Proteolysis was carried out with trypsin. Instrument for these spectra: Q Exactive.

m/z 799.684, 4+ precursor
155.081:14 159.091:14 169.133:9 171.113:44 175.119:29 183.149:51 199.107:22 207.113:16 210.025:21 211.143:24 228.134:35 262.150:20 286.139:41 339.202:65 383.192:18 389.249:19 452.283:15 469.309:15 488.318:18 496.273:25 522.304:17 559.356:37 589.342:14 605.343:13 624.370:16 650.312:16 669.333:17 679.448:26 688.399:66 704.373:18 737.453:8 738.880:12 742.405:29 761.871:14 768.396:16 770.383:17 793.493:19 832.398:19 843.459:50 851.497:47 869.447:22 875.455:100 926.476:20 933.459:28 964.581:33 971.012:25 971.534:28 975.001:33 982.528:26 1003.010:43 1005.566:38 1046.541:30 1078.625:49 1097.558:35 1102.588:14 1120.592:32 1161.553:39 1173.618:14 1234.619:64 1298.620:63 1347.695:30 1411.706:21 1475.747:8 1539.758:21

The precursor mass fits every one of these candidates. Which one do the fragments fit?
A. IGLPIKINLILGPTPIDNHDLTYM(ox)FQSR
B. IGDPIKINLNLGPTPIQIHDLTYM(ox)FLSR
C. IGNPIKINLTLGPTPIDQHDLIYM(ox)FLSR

The answer is IGDPIKINLNLGPTPIQIHDLTYM(ox)FLSR, option B.

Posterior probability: 99%
Peak annotations:
- y1 +R, 175.12
- y2 +S, 262.15
- y4 +FL, 522.30
- y5 +M(ox), 669.33
- y6 +Y, 832.40
- y7 +T, 933.46
- y8 +L, 1046.54
- y9 +D, 1161.55
- y10 +H, 1298.62
- y11 +I, 1411.71
- y12 +Q, 1539.76
- y12^2+, 770.38
- y14^2+ +PI, 875.46
- y17^2+ +GPT, 1003.01
- b2 +IG, 171.11
- b3 +D, 286.14
- b4 +P, 383.19
- b5 +I, 496.27
- b6 +K, 624.37
- b7 +I, 737.45
- b8 +N, 851.50
- b9 +L, 964.58
- b10 +N, 1078.63
- y5-CH4SO, 605.34
- y7-CH4SO, 869.45
- y8-CH4SO, 982.53
- y9-CH4SO, 1097.56
- y10-CH4SO, 1234.62
- y11-CH4SO, 1347.70
- y12-NH3^2+, 761.87
- y17-CH4SO^2+, 971.01
- int(GP), 155.08
- int(PI-CO), 183.15
- int(PT), 199.11
- int(PI), 211.14
- int(IN), 228.13
- int(PIQ), 339.20
- int(PIQI), 452.28
- int(IKIN), 469.31
- int(PIQIH), 589.34
- int(PIKINL), 679.45
- int(PIQIHD), 704.37